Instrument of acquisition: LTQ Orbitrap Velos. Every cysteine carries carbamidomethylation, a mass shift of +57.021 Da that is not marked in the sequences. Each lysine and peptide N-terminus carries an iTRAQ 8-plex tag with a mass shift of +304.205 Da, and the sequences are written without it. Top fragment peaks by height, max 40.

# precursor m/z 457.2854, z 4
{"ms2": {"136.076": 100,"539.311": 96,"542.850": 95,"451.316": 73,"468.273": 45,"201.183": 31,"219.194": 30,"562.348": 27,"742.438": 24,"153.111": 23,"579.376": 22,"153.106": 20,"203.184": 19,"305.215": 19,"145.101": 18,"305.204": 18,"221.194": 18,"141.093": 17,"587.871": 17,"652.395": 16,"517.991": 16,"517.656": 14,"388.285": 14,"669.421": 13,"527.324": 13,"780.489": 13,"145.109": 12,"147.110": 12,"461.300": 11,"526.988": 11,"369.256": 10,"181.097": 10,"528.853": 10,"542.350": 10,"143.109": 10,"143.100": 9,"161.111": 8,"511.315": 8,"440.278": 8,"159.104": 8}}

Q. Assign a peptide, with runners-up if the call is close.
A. YALKYQK
Reliability: confident

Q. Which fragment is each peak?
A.
y1 451.316
y2 579.376
y3 742.438
y4++ 587.871
b1 468.273
b2 539.311
b3 652.395
b4++ 542.850
y2-NH3 562.348
a1 440.278
a2 511.315
internal ALKY 780.489
immonium Y 136.076
cleaved tag 305.215

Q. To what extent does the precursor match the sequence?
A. Against the calculated m/z of 457.2880, the error is -5.7 ppm.